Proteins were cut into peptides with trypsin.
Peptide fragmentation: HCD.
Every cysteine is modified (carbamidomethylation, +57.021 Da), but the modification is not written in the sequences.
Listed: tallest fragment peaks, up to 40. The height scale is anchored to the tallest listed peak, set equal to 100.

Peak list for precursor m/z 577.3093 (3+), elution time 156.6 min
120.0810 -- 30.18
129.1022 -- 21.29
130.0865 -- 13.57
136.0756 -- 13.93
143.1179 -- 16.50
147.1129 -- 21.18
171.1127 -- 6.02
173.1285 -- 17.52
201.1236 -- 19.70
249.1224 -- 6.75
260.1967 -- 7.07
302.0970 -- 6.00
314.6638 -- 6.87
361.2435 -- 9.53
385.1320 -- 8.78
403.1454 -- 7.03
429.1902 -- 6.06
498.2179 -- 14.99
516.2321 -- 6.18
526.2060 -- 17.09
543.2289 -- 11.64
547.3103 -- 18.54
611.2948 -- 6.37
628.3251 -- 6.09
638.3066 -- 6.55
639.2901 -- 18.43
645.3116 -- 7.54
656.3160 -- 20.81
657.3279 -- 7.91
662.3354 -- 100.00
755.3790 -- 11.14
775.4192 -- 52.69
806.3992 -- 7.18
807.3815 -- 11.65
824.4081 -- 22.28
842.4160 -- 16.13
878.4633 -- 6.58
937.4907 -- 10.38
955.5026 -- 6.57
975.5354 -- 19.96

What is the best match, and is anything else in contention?
1) QYHNLVSIIN(deam)GETLK [0.99]

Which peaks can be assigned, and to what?
y1-H2O+ = 129.1022, y1-NH3+ = 130.0865, Y immonium = 136.0756, y1+ = 147.1129, SI-CO internal = 173.1285, SI internal = 201.1236, y2+ = 260.1967, N(deam)GE internal = 302.0970, y3+ = 361.2435, N(deam)GET internal = 403.1454, b3+ = 429.1902, b4-NH3+ = 526.2060, b4+ = 543.2289, y5+ = 547.3103, b5-H2O+ = 638.3066, b5-NH3+ = 639.2901, y6-NH3+ = 645.3116, b5+ = 656.3160, y6+ = 662.3354, b6+ = 755.3790, y7+ = 775.4192, b7-H2O+ = 824.4081, b7+ = 842.4160, b8-H2O+ = 937.4907, b8+ = 955.5026, y9+ = 975.5354

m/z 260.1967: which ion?
m/z: 260.1967 | Ion: y2+ | Description: the last 2 residues (LK), charge 1+